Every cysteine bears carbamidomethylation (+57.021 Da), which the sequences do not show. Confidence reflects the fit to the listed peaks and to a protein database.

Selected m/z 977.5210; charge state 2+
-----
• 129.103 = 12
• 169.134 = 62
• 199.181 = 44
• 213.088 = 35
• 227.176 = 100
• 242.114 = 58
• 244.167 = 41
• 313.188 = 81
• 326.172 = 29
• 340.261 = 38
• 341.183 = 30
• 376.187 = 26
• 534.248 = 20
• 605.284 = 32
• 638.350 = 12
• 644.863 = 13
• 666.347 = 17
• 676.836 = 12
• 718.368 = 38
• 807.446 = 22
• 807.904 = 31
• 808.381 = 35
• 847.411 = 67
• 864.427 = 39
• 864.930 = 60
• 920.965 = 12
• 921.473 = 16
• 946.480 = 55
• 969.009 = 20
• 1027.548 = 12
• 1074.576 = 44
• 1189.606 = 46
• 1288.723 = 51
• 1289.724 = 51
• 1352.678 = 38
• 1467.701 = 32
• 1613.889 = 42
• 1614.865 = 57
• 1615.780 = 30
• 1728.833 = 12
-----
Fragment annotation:
199.181	a2
227.176	b2
340.261	b3
376.187	int. LFD
534.248	y4
605.284	y5
676.836	y11++
718.368	y6
847.411	y7
864.427	y14++
864.930	y14++ M+1
920.965	y15++
921.473	y15++ M+1
946.480	y8
1074.576	y9
1189.606	y10
1352.678	y11
1467.701	y12
Assignment: LLLFDYDKVELANMNR
Est. probability: 0.90
PTMs: none | Molecular formula: C88H140N22O26S | Calculated mass: 1953.0030 Da | Precursor error: +12.5 ppm | Share of listed intensity explained: 49% | Bond coverage: 12 of 15 | Order not shown by the fragments: N13-R16

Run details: This sample is of Homo sapiens origin. MS/MS fragmentation: HCD.